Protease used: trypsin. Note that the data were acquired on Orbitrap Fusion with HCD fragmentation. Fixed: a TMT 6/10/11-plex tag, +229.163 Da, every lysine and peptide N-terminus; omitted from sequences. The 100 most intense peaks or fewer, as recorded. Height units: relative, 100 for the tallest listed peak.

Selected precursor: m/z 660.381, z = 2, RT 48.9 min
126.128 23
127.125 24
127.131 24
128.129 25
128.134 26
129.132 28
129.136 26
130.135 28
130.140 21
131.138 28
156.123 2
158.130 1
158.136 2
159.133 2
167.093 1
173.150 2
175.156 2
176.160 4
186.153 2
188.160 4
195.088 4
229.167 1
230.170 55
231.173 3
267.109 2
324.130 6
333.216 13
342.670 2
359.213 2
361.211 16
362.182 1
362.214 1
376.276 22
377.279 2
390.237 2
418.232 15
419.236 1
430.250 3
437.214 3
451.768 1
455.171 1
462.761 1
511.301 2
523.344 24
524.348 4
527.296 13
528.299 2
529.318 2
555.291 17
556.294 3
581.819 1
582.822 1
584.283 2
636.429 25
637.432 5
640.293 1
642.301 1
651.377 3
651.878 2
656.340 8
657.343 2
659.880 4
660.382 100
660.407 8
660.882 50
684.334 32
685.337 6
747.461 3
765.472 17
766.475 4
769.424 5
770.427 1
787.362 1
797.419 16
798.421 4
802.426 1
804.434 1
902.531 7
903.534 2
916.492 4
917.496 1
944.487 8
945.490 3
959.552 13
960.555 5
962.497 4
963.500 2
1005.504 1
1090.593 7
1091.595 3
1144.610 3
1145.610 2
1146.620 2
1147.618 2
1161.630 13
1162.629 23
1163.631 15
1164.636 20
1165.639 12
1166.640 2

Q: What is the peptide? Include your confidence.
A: MGHELFK [0.99]

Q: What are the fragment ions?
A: 126.128: reporter, 127.125: reporter, 127.131: reporter, 128.129: reporter, 128.134: reporter, 129.132: reporter, 129.136: reporter, 130.135: reporter, 130.140: reporter, 131.138: reporter, 167.093: internal GH-CO, 195.088: internal GH, 230.170: intact tag, 231.173: intact tag iso1, 267.109: internal HE, 324.130: internal GHE, 333.216: a1, 342.670: b4^2, 361.211: b1, 362.214: b1 iso1, 376.276: y1, 377.279: y1 iso1, 390.237: a2, 418.232: b2, 419.236: b2 iso1, 437.214: internal GHEL, 451.768: y5^2, 523.344: y2, 524.348: y2 iso1, 527.296: a3, 528.299: a3 iso1, 555.291: b3, 556.294: b3 iso1, 636.429: y3, 637.432: y3 iso1, 651.377: precursor-H2O^2, 651.878: precursor-H2O^2 iso1, 656.340: a4, 657.343: a4 iso1, 660.382: precursor^2, 660.882: precursor^2 iso1, 684.334: b4, 685.337: b4 iso1, 747.461: y4-H2O, 765.472: y4, 766.475: y4 iso1, 769.424: a5, 770.427: a5 iso1, 797.419: b5, 798.421: b5 iso1, 902.531: y5, 903.534: y5 iso1, 916.492: a6, 917.496: a6 iso1, 944.487: b6, 945.490: b6 iso1, 959.552: y6, 960.555: y6 iso1

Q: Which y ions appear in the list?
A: y1, y2, y3, y4, y5 and y6.